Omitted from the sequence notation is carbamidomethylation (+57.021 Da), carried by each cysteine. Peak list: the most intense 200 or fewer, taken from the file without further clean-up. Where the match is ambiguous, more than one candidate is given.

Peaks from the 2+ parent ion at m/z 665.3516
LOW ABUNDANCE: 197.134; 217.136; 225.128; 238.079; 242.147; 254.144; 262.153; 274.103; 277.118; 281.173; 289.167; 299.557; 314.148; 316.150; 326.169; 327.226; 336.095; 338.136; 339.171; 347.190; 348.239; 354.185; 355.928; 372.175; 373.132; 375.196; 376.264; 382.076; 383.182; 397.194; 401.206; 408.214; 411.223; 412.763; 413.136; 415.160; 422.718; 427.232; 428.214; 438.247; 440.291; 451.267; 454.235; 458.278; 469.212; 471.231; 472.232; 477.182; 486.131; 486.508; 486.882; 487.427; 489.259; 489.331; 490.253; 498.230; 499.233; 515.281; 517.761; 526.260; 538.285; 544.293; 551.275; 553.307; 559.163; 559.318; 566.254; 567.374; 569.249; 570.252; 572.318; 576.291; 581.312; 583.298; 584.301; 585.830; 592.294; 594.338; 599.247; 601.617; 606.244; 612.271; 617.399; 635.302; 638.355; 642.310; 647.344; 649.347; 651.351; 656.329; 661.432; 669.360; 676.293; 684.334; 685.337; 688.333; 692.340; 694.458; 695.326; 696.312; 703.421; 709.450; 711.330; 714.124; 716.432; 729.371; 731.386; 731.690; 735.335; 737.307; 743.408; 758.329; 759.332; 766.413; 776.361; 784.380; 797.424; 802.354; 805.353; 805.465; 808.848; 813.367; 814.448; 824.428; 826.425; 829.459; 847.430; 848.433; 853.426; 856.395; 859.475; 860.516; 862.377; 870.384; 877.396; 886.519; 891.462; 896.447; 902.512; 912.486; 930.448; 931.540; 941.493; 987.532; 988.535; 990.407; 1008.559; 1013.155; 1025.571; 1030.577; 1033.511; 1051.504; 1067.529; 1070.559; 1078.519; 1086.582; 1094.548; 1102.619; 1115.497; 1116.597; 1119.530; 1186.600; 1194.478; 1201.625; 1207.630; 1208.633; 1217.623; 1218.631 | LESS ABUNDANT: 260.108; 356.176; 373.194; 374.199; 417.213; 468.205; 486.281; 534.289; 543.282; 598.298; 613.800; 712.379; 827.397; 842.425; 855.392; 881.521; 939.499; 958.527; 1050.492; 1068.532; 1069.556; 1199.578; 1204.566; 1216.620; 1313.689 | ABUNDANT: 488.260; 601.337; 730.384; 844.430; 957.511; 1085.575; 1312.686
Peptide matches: {"LMQLNEIAQNR": "secure, 99%"}
Theoretical neutral mass: 1328.6871 Da
Intensity explained: 50%
Backbone bonds with an ion: 9 of 10
Species: Flavobacterium johnsoniae
Measured neutral mass: 1328.689 Da
Peak annotations:
289.167 → y2
417.213 → y3
488.260 → y4
601.337 → y5
730.384 → y6
844.430 → y7
422.718 → y7 2+
957.511 → y8
1085.575 → y9
543.282 → y9 2+
1216.620 → y10
373.194 → b3
486.281 → b4
729.371 → b6
471.231 → y4-NH3
712.379 → y6-H2O
826.425 → y7-H2O
827.397 → y7-NH3
939.499 → y8-H2O
1068.532 → y9-NH3
534.289 → y9-H2O 2+
1199.578 → y10-NH3
583.298 → b5-NH3
824.428 → b7-H2O
896.447 → b8-NH3
217.136 → a2
458.278 → a4
260.108 → int. MQ
314.148 → int. AQN
427.232 → int. IAQN
428.214 → int. NEIA
374.199 → b3 M+1
472.232 → y4-NH3 M+1
489.259 → y4 M+1
584.301 → b5-NH3 M+1
731.386 → y6 M+1
1086.582 → y9 M+1
1217.623 → y10 M+1
1218.631 → y10 M+2

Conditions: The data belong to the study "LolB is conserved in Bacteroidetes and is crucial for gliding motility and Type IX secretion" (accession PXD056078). Organism(s): Flavobacterium johnsoniae. Proteins were subjected to digestion with trypsin. The instrument in this experiment was timsTOF Pro.